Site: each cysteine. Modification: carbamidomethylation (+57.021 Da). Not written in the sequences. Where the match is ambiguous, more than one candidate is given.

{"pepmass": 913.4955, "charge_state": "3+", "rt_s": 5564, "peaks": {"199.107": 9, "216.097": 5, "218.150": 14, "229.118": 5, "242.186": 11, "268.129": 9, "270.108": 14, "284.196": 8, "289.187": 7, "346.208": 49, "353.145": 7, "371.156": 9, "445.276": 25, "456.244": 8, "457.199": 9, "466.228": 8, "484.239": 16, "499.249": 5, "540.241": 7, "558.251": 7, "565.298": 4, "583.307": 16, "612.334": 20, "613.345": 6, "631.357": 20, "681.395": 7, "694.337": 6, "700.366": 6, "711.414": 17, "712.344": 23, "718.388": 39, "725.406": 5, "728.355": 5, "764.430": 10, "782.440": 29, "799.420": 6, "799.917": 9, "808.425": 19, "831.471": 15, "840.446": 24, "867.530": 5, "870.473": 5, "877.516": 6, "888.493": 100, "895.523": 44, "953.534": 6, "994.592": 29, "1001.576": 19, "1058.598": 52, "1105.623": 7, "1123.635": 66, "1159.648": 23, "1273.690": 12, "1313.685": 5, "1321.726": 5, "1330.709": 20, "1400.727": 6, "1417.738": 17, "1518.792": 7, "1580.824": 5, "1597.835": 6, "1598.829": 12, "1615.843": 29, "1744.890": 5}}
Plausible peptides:
1. GLIKPGDTIVEPTSGNTGIGLSWVGAAK	0.99
Modifications: none | Molecular formula: C122H200N32O39 | Intensity explained: 82% | Bond coverage: 21 of 27 | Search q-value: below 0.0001 | Protein match: Cysteine synthase (cysK, A0AAX1JZP6) | Location: 60-87 | Protein's organism: Streptococcus mutans | Neutral mass: 2737.465 Da
Peak annotations: y2 = 218.15 | y3 = 289.19 | y4 = 346.21 | y5 = 445.28 | y6 = 631.36 | y7 = 718.39 | y8 = 831.47 | y9 = 888.49 | y10 = 1001.58 | y11 = 1058.60 | y12 = 1159.65 | y13 = 1273.69 | y14 = 1330.71 | y15 = 1417.74 | y16 = 1518.79 | y17 = 1615.84 | y17^2+ = 808.43 | y18 = 1744.89 | b3 = 284.20 | b7 = 681.40 | b8 = 782.44 | b9 = 895.52 | b10 = 994.59 | b11 = 1123.64 | b13 = 1321.73 | y14-17 = 1313.69 | y15-17 = 1400.73 | y17-18 = 1597.84 | y17-17 = 1598.83 | y17-18^2+ = 799.42 | y17-17^2+ = 799.92 | b8-18 = 764.43 | b9-18 = 877.52 | b11-18 = 1105.62 | a9 = 867.53 | int. PT = 199.11 | int. NT = 216.10 | int. VE = 229.12 | int. IK = 242.19 | int. PGD = 270.11 | int. PGDT = 371.16 | int. PGDTI = 484.24 | int. PTSGNT = 558.25 | int. PGDTIV = 583.31

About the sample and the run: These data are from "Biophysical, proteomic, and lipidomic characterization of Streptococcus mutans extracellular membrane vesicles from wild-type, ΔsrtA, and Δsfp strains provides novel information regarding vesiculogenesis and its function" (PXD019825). Sampled organism(s): Streptococcus mutans serotype C. Streptococcus mutans wild type and deletion mutants of sortase A and the 4'-phosphopantetheinyl transferase Sfp were compared. These runs are the proteomes of cytoplasmic membrane preparations from each strain. The design tests how the gene deletions change the membrane proteome. Recorded for this sample: material: cytoplasmic membrane; medium: Terleckyj defined medium; genotype: wild type. The enzyme used for digestion was trypsin. Instrument: Q Exactive HF.